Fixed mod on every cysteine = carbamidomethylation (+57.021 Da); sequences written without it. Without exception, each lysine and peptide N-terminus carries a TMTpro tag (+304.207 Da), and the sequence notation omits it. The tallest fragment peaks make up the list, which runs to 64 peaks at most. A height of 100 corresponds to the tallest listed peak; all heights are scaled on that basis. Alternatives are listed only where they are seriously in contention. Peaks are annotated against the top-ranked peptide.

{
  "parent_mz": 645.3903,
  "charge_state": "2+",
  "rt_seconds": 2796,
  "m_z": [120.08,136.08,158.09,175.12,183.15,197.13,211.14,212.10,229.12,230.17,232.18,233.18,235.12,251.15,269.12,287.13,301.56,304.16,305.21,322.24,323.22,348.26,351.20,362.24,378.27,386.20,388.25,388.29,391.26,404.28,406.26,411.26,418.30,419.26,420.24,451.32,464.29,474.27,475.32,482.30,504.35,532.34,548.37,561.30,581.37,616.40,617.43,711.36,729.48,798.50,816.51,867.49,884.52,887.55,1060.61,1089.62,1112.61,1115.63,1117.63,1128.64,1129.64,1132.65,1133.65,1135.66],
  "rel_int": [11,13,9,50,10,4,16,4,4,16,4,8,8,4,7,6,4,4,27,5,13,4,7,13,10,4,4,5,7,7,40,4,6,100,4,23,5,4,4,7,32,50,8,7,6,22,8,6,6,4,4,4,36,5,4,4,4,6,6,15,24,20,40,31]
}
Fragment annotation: y1-NH3 (158.09), y1 (175.12), y2-NH3 (287.13), y2 (304.16), cleaved tag (305.21), a1 (378.27), y3-NH3 (386.20), b1 (406.26), int PLIS (411.26), y4 (474.27), a2 (475.32), int PLISA (482.30), y5 (561.30), int PLISAV (581.37), b3 (616.40), b4 (729.48), b5-H2O (798.50), b5 (816.51), y8-NH3 (867.49), y8 (884.52), b6 (887.55)
Matches:
1. TPLISAVER (very high, 99%)
Mods: only the fixed ones
Chemical formula: C51[13C]7H101N13[15N]2O17
Calculated monoisotopic mass: 1288.7675 Da
Precursor error: -1.2 ppm
Share of listed intensity explained: 31%
Backbone bonds with an ion: 7 of 8
Protein: Ribonuclease L (2',5'-oligoisoadenylate synthetase-dependent) (Rnasel, A6ICV9)
Location: 245-253
Taxon: Rattus norvegicus
Precursor neutral mass: 1288.766 Da
Residues whose order the peaks leave open: P2-L3

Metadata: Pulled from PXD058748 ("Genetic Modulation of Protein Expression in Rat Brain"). This one is from Rattus norvegicus. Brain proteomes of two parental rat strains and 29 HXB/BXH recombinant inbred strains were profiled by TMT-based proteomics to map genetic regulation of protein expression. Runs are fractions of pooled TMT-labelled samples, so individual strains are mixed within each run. Sample conditions: material: whole brain. Digestion was done with trypsin. Instrument used: Orbitrap Fusion. Fragmentation used: HCD.